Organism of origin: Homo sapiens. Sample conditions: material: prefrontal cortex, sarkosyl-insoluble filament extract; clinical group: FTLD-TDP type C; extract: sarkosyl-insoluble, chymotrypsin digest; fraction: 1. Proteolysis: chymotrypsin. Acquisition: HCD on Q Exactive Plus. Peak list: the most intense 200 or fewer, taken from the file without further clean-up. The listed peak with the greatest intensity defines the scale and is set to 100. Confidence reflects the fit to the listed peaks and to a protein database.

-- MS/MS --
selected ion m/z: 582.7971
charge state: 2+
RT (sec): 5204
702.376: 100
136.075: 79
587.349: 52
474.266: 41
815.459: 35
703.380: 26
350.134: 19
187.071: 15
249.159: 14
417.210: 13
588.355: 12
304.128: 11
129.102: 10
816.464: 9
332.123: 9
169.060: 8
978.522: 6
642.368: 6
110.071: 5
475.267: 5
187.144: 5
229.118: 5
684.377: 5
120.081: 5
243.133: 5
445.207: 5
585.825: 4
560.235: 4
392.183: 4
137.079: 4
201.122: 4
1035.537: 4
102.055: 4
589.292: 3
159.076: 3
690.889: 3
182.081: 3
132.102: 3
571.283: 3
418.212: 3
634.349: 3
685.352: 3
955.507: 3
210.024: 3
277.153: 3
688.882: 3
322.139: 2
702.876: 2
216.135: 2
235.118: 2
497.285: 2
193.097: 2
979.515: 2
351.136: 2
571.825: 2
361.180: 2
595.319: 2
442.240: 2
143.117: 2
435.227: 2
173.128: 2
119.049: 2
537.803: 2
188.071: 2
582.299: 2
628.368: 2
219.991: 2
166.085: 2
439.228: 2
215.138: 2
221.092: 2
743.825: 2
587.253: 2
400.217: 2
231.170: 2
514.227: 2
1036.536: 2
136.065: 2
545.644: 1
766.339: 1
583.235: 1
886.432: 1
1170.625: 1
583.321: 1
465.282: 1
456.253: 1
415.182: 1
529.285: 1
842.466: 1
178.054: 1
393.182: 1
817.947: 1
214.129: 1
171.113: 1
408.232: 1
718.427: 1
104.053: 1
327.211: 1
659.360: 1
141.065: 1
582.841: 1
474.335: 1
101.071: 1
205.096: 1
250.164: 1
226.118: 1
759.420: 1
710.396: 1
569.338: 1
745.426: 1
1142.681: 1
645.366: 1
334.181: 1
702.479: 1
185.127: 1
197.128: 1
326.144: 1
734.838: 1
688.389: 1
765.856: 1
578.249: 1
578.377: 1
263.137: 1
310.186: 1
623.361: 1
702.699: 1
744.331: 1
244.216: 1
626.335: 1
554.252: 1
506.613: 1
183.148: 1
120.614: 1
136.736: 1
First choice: EGYIDLGREL
Probability: 0.99
PTMs: none
Mass error: -2.2 ppm
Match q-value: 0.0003
Observed mass: 1163.580 Da
Fragment assignments: 132.102 y1 | 474.266 y4 | 587.349 y5 | 702.376 y6 | 815.459 y7 | 408.232 y7++ | 978.522 y8 | 1035.537 y9 | 187.071 b2 | 350.134 b3 | 578.249 b5 | 243.133 y2-H2O | 400.217 y3-NH3 | 456.253 y4-H2O | 569.338 y5-H2O | 685.352 y6-NH3 | 169.060 b2-H2O | 332.123 b3-H2O | 445.207 b4-H2O | 560.235 b5-H2O | 886.432 b8-H2O | 102.055 a1 | 159.076 a2 | 322.139 a3 | 143.117 internal LG-CO | 171.113 internal LG | 193.097 internal GY-CO | 201.122 internal ID-CO | 214.129 internal GR | 221.092 internal GY | 229.118 internal ID | 249.159 internal YI-CO | 277.153 internal YI | 327.211 internal LGR | 392.183 internal YID | 442.240 internal DLGR | 136.075 Y immonium | 137.079 Y immonium isotope | 250.164 internal YI-CO isotope | 351.136 b3 isotope | 393.182 internal YID isotope | 475.267 y4 isotope | 588.355 y5 isotope | 816.464 y7 isotope | 1036.536 y9 isotope